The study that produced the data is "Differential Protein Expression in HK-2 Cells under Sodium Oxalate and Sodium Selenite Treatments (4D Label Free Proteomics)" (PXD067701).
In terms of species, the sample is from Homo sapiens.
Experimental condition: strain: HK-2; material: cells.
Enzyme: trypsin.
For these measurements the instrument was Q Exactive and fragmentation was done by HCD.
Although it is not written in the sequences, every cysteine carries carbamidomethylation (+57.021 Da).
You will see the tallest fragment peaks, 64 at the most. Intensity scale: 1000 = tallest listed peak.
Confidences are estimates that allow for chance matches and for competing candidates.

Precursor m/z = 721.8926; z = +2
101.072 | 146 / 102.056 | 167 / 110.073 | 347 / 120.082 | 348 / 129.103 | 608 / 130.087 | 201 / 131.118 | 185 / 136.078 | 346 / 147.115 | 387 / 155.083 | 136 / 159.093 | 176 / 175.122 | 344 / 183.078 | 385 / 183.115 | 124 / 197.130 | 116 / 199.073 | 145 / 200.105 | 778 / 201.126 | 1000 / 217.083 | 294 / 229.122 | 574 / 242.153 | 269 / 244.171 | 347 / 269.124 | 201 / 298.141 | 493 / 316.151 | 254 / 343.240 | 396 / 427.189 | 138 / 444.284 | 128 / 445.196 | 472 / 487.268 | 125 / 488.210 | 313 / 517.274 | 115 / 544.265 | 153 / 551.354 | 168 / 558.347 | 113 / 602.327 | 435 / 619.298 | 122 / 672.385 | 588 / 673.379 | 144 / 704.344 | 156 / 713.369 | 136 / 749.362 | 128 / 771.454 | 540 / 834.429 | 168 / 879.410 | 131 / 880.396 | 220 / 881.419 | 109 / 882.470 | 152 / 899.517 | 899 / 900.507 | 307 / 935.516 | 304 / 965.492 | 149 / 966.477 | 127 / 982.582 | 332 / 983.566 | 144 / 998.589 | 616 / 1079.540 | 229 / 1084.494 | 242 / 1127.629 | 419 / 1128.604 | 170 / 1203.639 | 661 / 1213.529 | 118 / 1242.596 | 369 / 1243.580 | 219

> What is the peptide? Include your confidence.
DTVEVQVNGNLVR [0.99]

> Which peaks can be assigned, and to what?
y1 (175.12), y5 (558.35), y6 (672.39), y7 (771.45), y8 (899.52), y9 (998.59), y10 (1127.63), b2 (217.08), b3 (316.15), b4 (445.20), b5 (544.27), y8-NH3 (882.47), b2-H2O (199.07), b3-H2O (298.14), b4-H2O (427.19), parent-NH3^2 (713.37), immonium Q (101.07), immonium E (102.06)

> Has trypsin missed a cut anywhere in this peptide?
Zero.

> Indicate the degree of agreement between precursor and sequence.
The theoretical value, m/z 721.8835, yields a relative error of +12.6 ppm.

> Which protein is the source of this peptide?
Proton-coupled zinc antiporter SLC30A1 (SLC30A1, Q9Y6M5), residues 216 to 228.